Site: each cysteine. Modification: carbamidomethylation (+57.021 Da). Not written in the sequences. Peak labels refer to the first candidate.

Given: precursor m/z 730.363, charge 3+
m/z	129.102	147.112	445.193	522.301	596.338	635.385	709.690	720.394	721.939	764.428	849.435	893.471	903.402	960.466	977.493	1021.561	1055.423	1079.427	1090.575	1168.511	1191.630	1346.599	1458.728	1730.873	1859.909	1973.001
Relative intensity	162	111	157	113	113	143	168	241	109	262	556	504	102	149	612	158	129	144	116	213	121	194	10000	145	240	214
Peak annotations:
522.301,y4
635.385,y5
764.428,y6
893.471,y7
1021.561,y8
596.338,y10^2
1730.873,y14
1859.909,y15
1973.001,y16
1055.423,b9
1168.511,b10
Assignment: TDLEM[Oxidation]QIEGLKEELAYLR and a sodium ion in place of a proton (+21.982 Da), position not fixed by the fragments, probability 0.40; another sequence or form, probability 0.60
Observed mass: 2188.067 Da

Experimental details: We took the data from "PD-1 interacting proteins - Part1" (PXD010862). organism=Mus musculus. Short-term expanded CD4+ T cells were lysed in n-dodecyl-β-maltoside buffer. Affinity purification was on Strep-Tactin beads with D-biotin elution, then tryptic digestion. Analysis was on an Orbitrap Fusion Lumos using DDA HCD for the spectral library and SWATH-MS for quantification. Experimental condition: material: CD4+ effector T cells; extract: Strep-Tactin affinity purification of PD-1 complexes. Digestion was done with trypsin. Instrument = Orbitrap Fusion Lumos. Fragments with a clear isotope pattern were recalculated as singly charged ions.